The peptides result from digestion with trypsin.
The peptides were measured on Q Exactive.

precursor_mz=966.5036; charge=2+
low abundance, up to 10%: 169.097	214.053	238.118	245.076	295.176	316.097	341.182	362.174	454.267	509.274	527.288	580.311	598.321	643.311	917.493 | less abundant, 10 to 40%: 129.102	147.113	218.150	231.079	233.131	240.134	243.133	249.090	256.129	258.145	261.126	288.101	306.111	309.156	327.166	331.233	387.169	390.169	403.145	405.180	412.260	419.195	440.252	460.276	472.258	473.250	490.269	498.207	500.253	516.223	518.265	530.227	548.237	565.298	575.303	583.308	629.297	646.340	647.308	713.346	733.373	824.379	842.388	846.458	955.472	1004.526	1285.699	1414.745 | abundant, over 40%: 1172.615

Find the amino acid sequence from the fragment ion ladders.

The precursor sits at m/z 966.5036 with charge 2+, so the neutral mass is 1930.993 Da.

Take water plus a proton (19.018) as the start and read the y series from the C-terminus:
y1 147.113: +128.095 = K
y2 218.150: +71.037 = A
y3 331.233: +113.083 = L/I
y4 460.276: +129.043 = E
y5 575.303: +115.027 = D
y6 646.340: +71.037 = A
y7 733.373: +87.033 = S
y8 846.458: +113.085 = L/I
y9 917.493: +71.035 = A
y10 1004.526: +87.033 = S
y12 1172.615: +168.089 = a mass that would fit A + P
y13 1285.699: +113.084 = L/I
y14 1414.745: +129.046 = E
Remaining mass between the last y ion and MH+: 517.25 = a stretch of undetermined residues

b ions: N-terminus first, starting mass one proton (1.007):
b? 258.145: +257.138 = a mass that would fit E + K, or R + T
b? 405.180: +147.035 = M(+15.99)
b? 518.265: +113.085 = L/I
b? 647.308: +129.043 = E

That gives [257.138 Da]M(+15.99)LEL[168.089 Da]SALSADELAK; these steps do not settle the rest. Each L may be isoleucine.

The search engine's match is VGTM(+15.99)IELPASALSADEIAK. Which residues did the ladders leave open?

257.138: VGT, 257.138 by calculation
168.089: PA, 168.090 by calculation
The whole peptide comes to 1930.992 Da, against 1930.993 measured.

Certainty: confident, 99%
Identified fragments: 147.113 [y1], 218.150 [y2], 331.233 [y3], 460.276 [y4], 575.303 [y5], 646.340 [y6], 733.373 [y7], 846.458 [y8], 917.493 [y9], 1004.526 [y10], 1172.615 [y12], 1285.699 [y13], 1414.745 [y14], 258.145 [b3], 405.180 [b4], 518.265 [b5], 647.308 [b6], 240.134 [b3-H2O], 341.182 [b4-CH4SO], 387.169 [b4-H2O], 454.267 [b5-CH4SO], 500.253 [b5-H2O], 583.308 [b6-CH4SO], 629.297 [b6-H2O], 129.102 [a2], 490.269 [a5], 169.097 [int(PA)], 231.079 [int(TM(+15.99)-H2O)], 233.131 [int(M(+15.99)I-CO)], 238.118 [int(PAS-H2O)], 243.133 [int(IE)], 245.076 [int(DE)], 249.090 [int(TM(+15.99))], 256.129 [int(PAS)], 261.126 [int(M(+15.99)I)], 288.101 [int(GTM(+15.99)-H2O)], 306.111 [int(GTM(+15.99))], 327.166 [int(PASA)], 362.174 [int(TM(+15.99)I)], 390.169 [int(M(+15.99)IE)], 403.145 [int(SADE)], 419.195 [int(GTM(+15.99)I)], 440.252 [int(PASAL)]